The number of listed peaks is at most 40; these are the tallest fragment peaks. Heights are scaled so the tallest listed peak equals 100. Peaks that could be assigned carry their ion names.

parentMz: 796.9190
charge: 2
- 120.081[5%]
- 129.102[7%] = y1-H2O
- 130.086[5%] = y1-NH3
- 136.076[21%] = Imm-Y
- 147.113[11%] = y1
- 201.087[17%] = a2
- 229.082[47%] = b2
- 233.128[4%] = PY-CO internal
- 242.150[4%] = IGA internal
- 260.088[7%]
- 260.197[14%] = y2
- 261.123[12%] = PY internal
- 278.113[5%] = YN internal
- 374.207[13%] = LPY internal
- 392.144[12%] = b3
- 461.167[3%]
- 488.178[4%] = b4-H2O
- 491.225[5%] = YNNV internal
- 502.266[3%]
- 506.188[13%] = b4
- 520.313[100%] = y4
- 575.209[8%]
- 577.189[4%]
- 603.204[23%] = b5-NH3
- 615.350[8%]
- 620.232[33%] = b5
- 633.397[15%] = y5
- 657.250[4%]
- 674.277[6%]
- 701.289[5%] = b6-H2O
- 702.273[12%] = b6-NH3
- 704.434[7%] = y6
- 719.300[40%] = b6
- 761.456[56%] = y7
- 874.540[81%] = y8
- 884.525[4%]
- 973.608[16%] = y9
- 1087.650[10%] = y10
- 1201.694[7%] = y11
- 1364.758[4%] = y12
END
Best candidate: [Delta:H(2)C(2)]-SDYNNVIGALPYLK
P(correct): 80%
Observed mass: 1591.823 Da

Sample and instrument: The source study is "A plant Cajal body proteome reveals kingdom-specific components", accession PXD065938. Material from Nicotiana benthamiana was analysed. The sample: material: leaf; extract: streptavidin-enriched biotinylated proteins; treatment: biotin labelling; method: Q Exactive HF, top7; pooled peak list. The proteins were cleaved with trypsin. Processing: isotope clusters collapsed and converted to charge 1; other peaks left as measured.